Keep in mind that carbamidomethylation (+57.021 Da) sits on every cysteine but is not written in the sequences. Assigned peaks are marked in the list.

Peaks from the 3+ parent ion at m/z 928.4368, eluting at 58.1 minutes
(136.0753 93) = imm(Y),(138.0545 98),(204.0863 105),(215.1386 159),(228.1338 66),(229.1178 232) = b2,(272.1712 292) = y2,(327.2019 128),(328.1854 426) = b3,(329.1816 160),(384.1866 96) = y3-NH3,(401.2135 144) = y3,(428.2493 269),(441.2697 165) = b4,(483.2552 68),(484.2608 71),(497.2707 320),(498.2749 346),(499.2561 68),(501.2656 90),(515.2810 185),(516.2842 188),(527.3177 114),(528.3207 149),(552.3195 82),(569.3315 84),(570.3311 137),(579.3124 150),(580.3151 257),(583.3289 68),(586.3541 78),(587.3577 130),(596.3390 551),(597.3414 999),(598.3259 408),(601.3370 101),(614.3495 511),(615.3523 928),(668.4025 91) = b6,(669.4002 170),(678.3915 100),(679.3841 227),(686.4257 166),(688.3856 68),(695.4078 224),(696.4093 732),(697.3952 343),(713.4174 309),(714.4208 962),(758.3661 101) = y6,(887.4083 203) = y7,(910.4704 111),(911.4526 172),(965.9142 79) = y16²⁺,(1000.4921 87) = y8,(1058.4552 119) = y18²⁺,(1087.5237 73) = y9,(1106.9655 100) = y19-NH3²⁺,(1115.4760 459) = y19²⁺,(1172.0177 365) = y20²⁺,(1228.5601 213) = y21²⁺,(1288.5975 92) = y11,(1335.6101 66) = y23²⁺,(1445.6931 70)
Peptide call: IDVLINNAAEQYESNSIEEIDEPR, carrying a sodium ion in place of a proton (+21.982 Da) at an undetermined site (probable, 90%)
Neutral mass: 2782.289 Da

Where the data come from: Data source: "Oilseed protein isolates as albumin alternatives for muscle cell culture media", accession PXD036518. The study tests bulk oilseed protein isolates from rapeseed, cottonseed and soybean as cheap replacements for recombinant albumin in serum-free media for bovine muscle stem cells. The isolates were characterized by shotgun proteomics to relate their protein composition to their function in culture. Sample details: organism: Brassica napus; material: rapeseed protein isolate; extract: alkaline extraction, acid precipitation, soluble at pH 7.2, ultrafiltration 3 kDa. Digestion was done with trypsin. Mass spectrometer: Orbitrap Exploris 480. Fragmentation method: HCD.